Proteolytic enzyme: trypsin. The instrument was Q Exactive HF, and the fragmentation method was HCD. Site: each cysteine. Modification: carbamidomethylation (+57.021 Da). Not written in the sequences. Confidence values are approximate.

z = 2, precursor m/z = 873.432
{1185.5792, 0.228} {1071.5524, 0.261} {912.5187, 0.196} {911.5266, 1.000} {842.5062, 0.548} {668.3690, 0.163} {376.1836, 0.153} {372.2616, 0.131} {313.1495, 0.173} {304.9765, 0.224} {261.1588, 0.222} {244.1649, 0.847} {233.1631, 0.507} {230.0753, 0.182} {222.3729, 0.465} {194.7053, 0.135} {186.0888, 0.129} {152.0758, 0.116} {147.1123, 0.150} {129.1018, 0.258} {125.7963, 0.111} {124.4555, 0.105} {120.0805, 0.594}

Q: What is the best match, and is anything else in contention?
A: {"LFDNANCPSLQNKPK": "99%"}

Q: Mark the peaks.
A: y_8 = 911.5266, y_2 = 244.1649, F immonium = 120.0805, a_2 = 233.1631, y_9 = 1071.5524, y_1-H2O = 129.1018, b_2 = 261.1588, int(DN) = 230.0753, int(PSLQNK) = 668.3690, b_3 = 376.1836, y_1 = 147.1123, y_3 = 372.2616

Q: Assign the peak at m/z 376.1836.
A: m/z 376.1836 corresponds to b_3, i.e. the first 3 residues (LFD), charge 1+.

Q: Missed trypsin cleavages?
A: No site was missed.